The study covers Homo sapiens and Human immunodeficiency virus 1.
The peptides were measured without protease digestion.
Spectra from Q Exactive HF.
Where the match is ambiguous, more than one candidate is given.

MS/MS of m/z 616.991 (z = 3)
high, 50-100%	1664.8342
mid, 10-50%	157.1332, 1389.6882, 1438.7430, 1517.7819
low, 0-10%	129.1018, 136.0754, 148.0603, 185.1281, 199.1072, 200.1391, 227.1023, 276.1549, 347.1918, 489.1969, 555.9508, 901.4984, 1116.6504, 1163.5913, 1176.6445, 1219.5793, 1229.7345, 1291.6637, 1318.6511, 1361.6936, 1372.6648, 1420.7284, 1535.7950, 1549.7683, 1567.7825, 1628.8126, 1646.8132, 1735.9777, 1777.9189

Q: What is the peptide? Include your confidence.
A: ALPEFDGKRFQNVAKE
Match probability: 99%

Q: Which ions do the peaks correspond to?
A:
- y1, 148.0603
- a2, 157.1332
- b2, 185.1281
- int PE-CO, 199.1072
- int AK, 200.1391
- int PE, 227.1023
- y2, 276.1549
- y3, 347.1918
- int PEFD, 489.1969
- y10, 1176.6445
- y11, 1291.6637
- y12-H2O, 1420.7284
- y12, 1438.7430
- y13-H2O, 1549.7683
- y13, 1567.7825
- y14-H2O, 1646.8132
- y14, 1664.8342
- y15, 1777.9189

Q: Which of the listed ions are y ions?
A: y1, y2, y3, y10, y11, y12, y13, y14 and y15.

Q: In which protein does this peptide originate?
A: Putative endoplasmin-like protein (HSP90B2P, Q58FF3, Homo sapiens), residues 218 to 233 (shared; other genes: 1).

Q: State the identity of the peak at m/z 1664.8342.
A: m/z 1664.8342 corresponds to y14, i.e. the last 14 residues (PEFDGKRFQNVAKE), charge 1+.

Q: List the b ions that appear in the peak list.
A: b2.